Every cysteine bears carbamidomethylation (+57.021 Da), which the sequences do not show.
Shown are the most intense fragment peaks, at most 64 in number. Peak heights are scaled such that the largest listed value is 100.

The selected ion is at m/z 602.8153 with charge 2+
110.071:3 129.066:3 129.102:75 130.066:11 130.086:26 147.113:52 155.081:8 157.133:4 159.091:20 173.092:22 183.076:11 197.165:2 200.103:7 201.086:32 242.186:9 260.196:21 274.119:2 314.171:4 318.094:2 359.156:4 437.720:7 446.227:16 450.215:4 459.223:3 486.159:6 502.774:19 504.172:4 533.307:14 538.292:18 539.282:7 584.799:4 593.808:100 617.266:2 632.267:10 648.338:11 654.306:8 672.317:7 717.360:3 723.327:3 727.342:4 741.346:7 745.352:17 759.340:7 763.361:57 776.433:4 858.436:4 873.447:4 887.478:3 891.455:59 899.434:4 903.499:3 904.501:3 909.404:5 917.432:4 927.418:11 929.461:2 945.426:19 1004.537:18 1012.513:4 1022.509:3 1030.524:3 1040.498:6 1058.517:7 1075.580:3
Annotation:
147.113: y1 +K
260.196: y2 +L
533.307: y4 +SW
648.338: y5 +D
763.361: y6 +D
891.455: y7 +K
446.227: y7++
1004.537: y8 +L
502.774: y8++
1075.580: y9 +A
538.292: y9++
201.086: b2 +EA
314.171: b3 +L
672.317: b6 +KDD
759.340: b7 +S
945.426: b8 +W
1058.517: b9 +L
129.102: y1-H2O
130.086: y1-NH3
242.186: y2-H2O
745.352: y6-H2O
873.447: y7-H2O
437.720: y7-NH3++
183.076: b2-H2O
539.282: b5-H2O
654.306: b6-H2O
741.346: b7-H2O
927.418: b8-H2O
1040.498: b9-H2O
173.092: a2
917.432: a8
1030.524: a9
593.808: parent-H2O++
274.119: SW internal
318.094: DDS internal
359.156: KDD internal
504.172: DDSW internal
159.091: imm. W
Top candidate: EALKDDSWLK
Assignment confidence: 99%
Mods: none
Precursor error: +2.1 ppm
Cleavages seen: 9 of 9
Measured neutral mass: 1203.616 Da
Order not shown by the fragments: none

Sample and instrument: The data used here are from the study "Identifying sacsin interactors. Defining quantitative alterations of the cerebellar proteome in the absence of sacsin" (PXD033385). The study's record names Homo sapiens and Mus musculus. Recorded for this sample: strain: C57BL/6; material: cerebellum; genotype: Sacs knockout; extract: whole tissue lysate (8 M urea); method: Orbitrap Exploris 480. Digestion of the proteins employed trypsin. The fragments were produced by HCD.